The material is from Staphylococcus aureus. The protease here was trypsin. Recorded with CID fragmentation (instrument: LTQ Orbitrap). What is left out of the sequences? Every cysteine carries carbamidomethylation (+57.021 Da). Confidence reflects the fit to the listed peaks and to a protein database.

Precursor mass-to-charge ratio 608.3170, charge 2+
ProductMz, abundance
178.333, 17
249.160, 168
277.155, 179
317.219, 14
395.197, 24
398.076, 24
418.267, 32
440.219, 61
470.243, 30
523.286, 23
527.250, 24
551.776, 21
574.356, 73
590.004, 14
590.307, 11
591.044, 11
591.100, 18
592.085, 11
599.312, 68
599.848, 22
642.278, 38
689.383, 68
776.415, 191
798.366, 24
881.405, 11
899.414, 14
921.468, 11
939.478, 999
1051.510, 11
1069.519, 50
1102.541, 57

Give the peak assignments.
317.219 y3 +GIK; 418.267 y4 +T; 574.356 y6 +GV; 689.383 y7 +D; 776.415 y8 +S; 939.478 y9 +Y; 470.243 y9^2+; 1102.541 y10 +Y; 551.776 y10^2+; 277.155 b2 +IY; 440.219 b3 +Y; 527.250 b4 +S; 642.278 b5 +D; 798.366 b7 +GV; 899.414 b8 +T; 1069.519 b10 +GI; 921.468 y9-H2O; 881.405 b8-H2O; 1051.510 b10-H2O; 249.160 a2; 599.312 precursor-H2O^2+

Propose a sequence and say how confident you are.
IYYSDGVTGIK
P(correct): 0.99
Also possible: none in contention